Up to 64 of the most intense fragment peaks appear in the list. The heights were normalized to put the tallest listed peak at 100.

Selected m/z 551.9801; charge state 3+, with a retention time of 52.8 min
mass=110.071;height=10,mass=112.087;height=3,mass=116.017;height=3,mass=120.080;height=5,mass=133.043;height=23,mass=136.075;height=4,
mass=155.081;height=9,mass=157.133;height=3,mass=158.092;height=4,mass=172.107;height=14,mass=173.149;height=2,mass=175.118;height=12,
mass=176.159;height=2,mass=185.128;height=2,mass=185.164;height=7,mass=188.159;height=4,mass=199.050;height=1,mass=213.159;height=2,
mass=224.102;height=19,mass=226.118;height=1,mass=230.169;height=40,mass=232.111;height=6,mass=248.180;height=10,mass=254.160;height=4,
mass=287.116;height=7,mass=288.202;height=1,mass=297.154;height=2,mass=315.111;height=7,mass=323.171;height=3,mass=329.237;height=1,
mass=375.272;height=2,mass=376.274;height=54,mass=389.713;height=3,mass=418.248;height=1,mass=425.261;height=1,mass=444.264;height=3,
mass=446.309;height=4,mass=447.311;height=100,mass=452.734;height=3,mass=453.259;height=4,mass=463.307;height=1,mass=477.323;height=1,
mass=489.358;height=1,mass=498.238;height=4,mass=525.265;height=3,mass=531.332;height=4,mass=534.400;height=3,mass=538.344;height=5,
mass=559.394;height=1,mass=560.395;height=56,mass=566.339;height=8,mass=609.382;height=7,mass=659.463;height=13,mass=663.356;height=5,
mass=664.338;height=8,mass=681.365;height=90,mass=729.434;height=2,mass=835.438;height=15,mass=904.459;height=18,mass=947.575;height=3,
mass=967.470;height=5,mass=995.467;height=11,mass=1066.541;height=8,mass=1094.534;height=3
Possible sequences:
  RPGAALDPGC[Carbamidomethyl]VIAK[TMT6plex] | high
Modified residues: carbamidomethylation on C10 and a TMT 6/10/11-plex tag on K14
Molecular formula: C69[13C]4H125N20[15N]O20S
Theoretical neutral mass: 1652.9235 Da
Bonds covered: 10 of 13
Neutral mass: 1652.918 Da
Identified fragments:
* 376.274 = y1
* 447.311 = y2
* 560.395 = y3
* 659.463 = y4
* 254.160 = b2
* 453.259 = b5
* 566.339 = b6
* 681.365 = b7
* 389.713 = b8++
* 835.438 = b9
* 995.467 = b10
* 498.238 = b10++
* 1094.534 = b11
* 663.356 = b7-H2O
* 664.338 = b7-NH3
* 425.261 = a5
* 538.344 = a6
* 967.470 = a10
* 1066.541 = a11
* 155.081 = int(PG)
* 157.133 = int(AL-CO)
* 185.128 = int(AL)
* 185.164 = int(VI-CO)
* 213.159 = int(VI)
* 226.118 = int(PGA)
* 297.154 = int(PGAA)
* 315.111 = int(PGC[Carbamidomethyl])
* 525.265 = int(PGAALD)
* 112.087 = immonium R-NH3
* 133.043 = immonium C(cam)
* 230.169 = cleaved tag

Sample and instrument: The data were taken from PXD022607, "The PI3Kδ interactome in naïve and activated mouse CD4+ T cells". Sample from Mus musculus. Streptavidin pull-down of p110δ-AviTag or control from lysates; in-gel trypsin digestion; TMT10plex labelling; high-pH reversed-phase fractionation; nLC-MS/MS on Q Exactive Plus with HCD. Conditions of this sample: material: CD4+ T cell blasts; extract: streptavidin affinity purification; mixed: p110δ-AviTag vs control pull-down, unstimulated vs TCR-stimulated. The peptides come from proteins digested with trypsin. The instrument was Q Exactive Plus, and the fragmentation method was HCD.